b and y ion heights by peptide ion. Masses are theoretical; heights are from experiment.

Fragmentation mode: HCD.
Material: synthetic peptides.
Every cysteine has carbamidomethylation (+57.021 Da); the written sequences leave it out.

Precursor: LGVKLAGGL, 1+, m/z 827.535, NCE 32
171.113 50 (b2)
246.145 60 (y3)
270.181 200 (b3)
398.276 360 (b4)
430.266 60 (y5)
511.360 959 (b5)
558.361 470 (y6)
582.397 999 (b6)
639.419 380 (b7)
657.429 110 (y7)
696.440 180 (b8)
714.451 150 (y8)

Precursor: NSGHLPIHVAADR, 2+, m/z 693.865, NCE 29
175.119 130 (y1)
202.082 20 (b2)
361.183 20 (y3)
396.163 340 (b4)
432.220 80 (y4)
439.746 20 (y8 2+)
496.288 30 (y9 2+)
509.247 360 (b5)
513.778 10 (b10 2+)
531.289 60 (y5)
564.817 70 (y10 2+)
593.328 60 (y11 2+)
606.299 20 (b6)
636.844 30 (y12 2+)
668.347 90 (y6)
719.383 30 (b7)
781.432 20 (y7)
856.442 30 (b8)
878.484 999 (y8)
955.511 20 (b9)
991.568 190 (y9)
1212.612 30 (b12)

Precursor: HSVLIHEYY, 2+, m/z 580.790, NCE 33
182.081 190 (y1)
225.098 320 (b2)
324.167 120 (b3)
344.200 999 (b6 2+)
345.145 190 (y2)
408.722 969 (b7 2+)
437.251 340 (b4)
490.253 120 (b8 2+)
550.335 719 (b5)
611.246 160 (y4)
687.394 100 (b6)
724.330 30 (y5)
816.436 60 (b7)
837.414 20 (y6)
936.483 30 (y7)
1023.515 40 (y8)

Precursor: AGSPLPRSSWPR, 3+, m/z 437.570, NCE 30
129.066 90 (b2)
175.119 30 (y1)
216.098 50 (b3)
272.172 30 (y2)
394.712 20 (y6 2+)
443.238 759 (y7 2+)
499.780 290 (y8 2+)
548.307 999 (y9 2+)
591.823 270 (y10 2+)
620.333 509 (y11 2+)
632.315 20 (y5)

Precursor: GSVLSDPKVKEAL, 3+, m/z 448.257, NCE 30
132.102 60 (y1)
145.061 110 (b2)
203.139 60 (y2)
244.129 70 (b3)
344.224 20 (y6 2+)
357.213 20 (b4)
392.750 999 (y7 2+)
450.263 40 (y8 2+)
460.277 40 (y4)
493.779 230 (y9 2+)
550.322 559 (y10 2+)
559.345 120 (y5)
599.856 200 (y11 2+)
687.440 70 (y6)
784.493 170 (y7)
899.520 20 (y8)
986.552 60 (y9)

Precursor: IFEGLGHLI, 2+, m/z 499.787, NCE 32
132.102 390 (y1)
261.160 599 (b2)
382.245 270 (y3)
439.266 300 (y4)
552.350 90 (y5)
609.372 779 (y6)
738.414 999 (y7)
754.388 190 (b7)
867.472 110 (b8)
885.483 719 (y8)

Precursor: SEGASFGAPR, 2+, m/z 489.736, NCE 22
217.082 629 (b2)
272.172 140 (y2)
274.103 240 (b3)
317.669 30 (y6 2+)
343.209 50 (y3)
345.140 200 (b4)
381.698 40 (y8 2+)
400.230 370 (y4)
432.173 60 (b5)
446.220 30 (y9 2+)
547.299 280 (y5)
579.241 40 (b6)
634.331 569 (y6)
705.368 100 (y7)
707.299 20 (b8)
762.389 999 (y8)

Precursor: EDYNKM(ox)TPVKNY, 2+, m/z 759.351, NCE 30
182.081 129 (y1)
245.077 354 (b2)
296.124 677 (y2)
408.140 129 (b3)
424.219 999 (y3)
522.183 129 (b4)
523.287 64 (y4)
555.784 193 (y9 2+)
611.792 97 (b10 2+)
620.340 644 (y5)
637.316 644 (y10 2+)
650.278 129 (b5)
668.814 548 (b11 2+)
694.829 129 (y11 2+)
721.388 226 (y6)
797.313 129 (b6)
868.423 226 (y7)
898.361 419 (b7)
996.518 161 (y8)
1094.482 451 (b9)
1110.561 129 (y9)
1222.577 129 (b10)

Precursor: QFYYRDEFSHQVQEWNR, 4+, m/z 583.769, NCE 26
175.119 64 (y1)
276.134 32 (b2)
289.162 129 (y2)
458.535 64 (b10 3+)
475.241 354 (y3)
480.238 64 (y7 2+)
548.768 64 (y8 2+)
575.254 709 (b8 2+)
577.605 483 (y13 3+)
592.284 97 (y9 2+)
604.284 516 (y4)
631.959 741 (y14 3+)
665.818 193 (y10 2+)
686.314 999 (y15 3+)
687.299 193 (b10 2+)
730.339 32 (y11 2+)
732.342 483 (y5)
735.336 258 (y16 3+)
787.853 64 (y12 2+)
800.863 97 (b12 2+)
831.411 290 (y6)
959.469 64 (y7)

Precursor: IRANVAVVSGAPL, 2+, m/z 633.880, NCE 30
229.155 999 (y2)
300.192 20 (y3)
313.193 10 (b6 2+)
362.727 40 (b7 2+)
412.261 30 (b8 2+)
625.378 30 (b6)
724.446 100 (b7)
823.515 50 (b8)
910.547 20 (b9)
967.568 50 (b10)
1038.605 450 (b11)